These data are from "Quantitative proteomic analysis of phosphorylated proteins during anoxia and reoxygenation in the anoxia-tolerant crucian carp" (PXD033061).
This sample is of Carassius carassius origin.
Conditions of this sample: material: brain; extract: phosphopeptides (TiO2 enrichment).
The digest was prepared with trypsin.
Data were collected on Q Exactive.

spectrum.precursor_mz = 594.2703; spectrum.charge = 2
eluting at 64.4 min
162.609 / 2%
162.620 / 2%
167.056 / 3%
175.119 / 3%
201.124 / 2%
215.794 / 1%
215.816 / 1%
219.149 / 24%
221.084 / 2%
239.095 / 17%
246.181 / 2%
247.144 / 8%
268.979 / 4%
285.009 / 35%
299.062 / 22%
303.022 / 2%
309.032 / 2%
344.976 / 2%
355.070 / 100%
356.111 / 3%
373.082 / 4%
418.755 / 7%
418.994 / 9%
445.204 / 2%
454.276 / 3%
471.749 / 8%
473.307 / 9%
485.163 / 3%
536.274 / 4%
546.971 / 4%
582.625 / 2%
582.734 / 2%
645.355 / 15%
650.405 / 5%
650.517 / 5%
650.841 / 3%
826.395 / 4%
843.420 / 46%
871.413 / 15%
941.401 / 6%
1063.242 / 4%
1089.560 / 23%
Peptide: FVS[Phospho]EGDGGIVK
Estimated confidence: 0.50
Alternative assignments: FVS[Phospho]EGDGGLVK, 0.50
The I/L forms fit the peaks equally well.
Fragment ions (best match): y2 246.18, y5 473.31, y7 645.36, y9 941.40, b2 247.14, y9-H3PO4 843.42, y10-H3PO4++ 471.75, b4-H3PO4 445.20, a2 219.15